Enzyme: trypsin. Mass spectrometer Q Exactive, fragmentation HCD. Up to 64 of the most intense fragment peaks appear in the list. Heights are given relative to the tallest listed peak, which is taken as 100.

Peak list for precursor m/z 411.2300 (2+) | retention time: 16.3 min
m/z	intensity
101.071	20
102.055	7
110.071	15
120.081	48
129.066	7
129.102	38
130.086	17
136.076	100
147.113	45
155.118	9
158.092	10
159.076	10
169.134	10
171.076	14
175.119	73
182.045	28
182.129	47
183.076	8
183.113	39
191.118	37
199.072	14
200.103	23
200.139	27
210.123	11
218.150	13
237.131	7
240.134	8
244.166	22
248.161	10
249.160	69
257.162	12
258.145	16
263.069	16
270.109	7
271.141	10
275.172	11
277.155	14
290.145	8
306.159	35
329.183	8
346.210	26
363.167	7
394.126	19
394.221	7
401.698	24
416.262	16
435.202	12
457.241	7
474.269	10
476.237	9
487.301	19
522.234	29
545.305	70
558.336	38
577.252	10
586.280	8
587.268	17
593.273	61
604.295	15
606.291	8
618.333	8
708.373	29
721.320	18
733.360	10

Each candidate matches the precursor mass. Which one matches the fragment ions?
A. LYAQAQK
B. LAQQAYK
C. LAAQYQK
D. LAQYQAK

Best fit: A

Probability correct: 99%
Peak labels: [(101.071, "immonium Q"), (129.102, "y1-H2O"), (130.086, "y1-NH3"), (136.076, "immonium Y"), (147.113, "y1"), (249.160, "a2"), (257.162, "y2-H2O"), (258.145, "y2-NH3"), (271.141, "internal AQA"), (275.172, "y2"), (277.155, "b2"), (329.183, "y3-NH3"), (346.210, "y3"), (363.167, "internal YAQ"), (457.241, "y4-NH3"), (474.269, "y4"), (545.305, "y5"), (708.373, "y6")]